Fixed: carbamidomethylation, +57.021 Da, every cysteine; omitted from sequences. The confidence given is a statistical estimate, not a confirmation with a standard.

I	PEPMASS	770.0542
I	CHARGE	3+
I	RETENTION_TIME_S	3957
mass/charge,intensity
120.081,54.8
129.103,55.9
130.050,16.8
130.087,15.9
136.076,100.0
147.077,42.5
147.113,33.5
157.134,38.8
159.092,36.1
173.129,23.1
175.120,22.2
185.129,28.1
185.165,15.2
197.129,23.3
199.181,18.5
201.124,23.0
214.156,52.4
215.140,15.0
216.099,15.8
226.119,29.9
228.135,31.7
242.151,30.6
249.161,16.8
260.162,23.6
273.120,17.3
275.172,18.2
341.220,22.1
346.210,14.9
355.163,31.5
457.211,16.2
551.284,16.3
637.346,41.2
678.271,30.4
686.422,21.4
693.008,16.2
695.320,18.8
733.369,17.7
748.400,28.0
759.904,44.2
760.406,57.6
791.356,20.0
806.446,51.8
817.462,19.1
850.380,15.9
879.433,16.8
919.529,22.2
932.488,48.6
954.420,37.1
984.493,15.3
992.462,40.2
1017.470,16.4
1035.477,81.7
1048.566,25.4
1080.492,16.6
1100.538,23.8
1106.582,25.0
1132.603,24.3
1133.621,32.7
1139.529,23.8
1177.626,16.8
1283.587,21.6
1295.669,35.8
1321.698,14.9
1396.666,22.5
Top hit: VDIDGRDYTPQEISAM[Oxidation]ILQK, fairly confident, 90%
Mods: oxidation on M16 | Molecular formula: C99H162N26O35S | Explained intensity: 28% | Backbone bonds with an ion: 6 of 19 | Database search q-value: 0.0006
Labelled peaks: 147.113 = y1; 275.172 = y2; 806.446 = y7; 919.529 = y8; 1048.566 = y9; 637.346 = y11++; 1035.477 = b9; 695.320 = b12++; 129.103 = y1-H2O; 130.087 = y1-NH3; 1017.470 = b9-H2O; 355.163 = internal PQE; 136.076 = immonium Y
Likely co-fragmented peptide: QIYSLDMGALVAGAK, charge 2, m/z 768.91; its peaks: 242.151 = b2; 346.210 = y4; 686.422 = y8; 817.462 = y9; 932.488 = y10; 1132.603 = y12; 1295.669 = y13

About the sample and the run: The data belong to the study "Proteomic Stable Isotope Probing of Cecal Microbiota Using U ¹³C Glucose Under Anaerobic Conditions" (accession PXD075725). Sample details: organism: mouse cecal microbiota; treatment: 100% U-13C glucose labelling; medium: deoxygenated M9 medium with 0.3 g/L sodium thioglycolate; setting: anaerobic incubation. enzyme=trypsin. How were the spectra acquired? On Orbitrap Fusion Lumos, using HCD.